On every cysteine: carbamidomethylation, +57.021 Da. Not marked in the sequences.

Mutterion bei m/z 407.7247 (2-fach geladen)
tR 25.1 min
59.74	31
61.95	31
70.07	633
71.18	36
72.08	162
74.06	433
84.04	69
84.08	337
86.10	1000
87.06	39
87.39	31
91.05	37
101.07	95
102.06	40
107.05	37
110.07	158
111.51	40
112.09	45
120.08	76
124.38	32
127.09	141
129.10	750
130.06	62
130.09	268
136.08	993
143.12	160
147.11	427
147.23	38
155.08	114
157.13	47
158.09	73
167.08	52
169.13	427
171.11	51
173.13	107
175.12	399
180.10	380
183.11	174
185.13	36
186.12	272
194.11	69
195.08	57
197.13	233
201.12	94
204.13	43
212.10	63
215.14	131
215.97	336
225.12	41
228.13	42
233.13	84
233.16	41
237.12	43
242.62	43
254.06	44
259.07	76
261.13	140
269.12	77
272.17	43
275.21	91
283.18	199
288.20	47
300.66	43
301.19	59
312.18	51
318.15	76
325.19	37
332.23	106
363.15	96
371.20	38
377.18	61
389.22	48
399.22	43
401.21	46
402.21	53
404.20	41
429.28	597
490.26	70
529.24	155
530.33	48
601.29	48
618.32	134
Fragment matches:
y1: 175.12
y3: 377.18
y4: 490.26
y5: 618.32
b2: 197.13
b3: 325.19
y1-NH3: 158.09
y4-NH3 2+: 237.12
y5-NH3: 601.29
y5-H2O 2+: 300.66
a2: 169.13
parent-NH3 2+: 399.22
imm(P): 70.07
imm(V): 72.08
imm(Q-NH3): 84.04
imm(L/I): 86.10
imm(Q): 101.07
imm(R-NH3): 112.09
First choice: PVQLSDR (prob. 35%); else none of these (prob. 65%)
Precursor neutral mass: 813.435 Da

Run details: Material from Mus musculus was analysed. Conditions of this sample: strain: C57BL/6; material: jejunum enterocytes. The proteins were cleaved with trypsin. Fragmentation mode: HCD.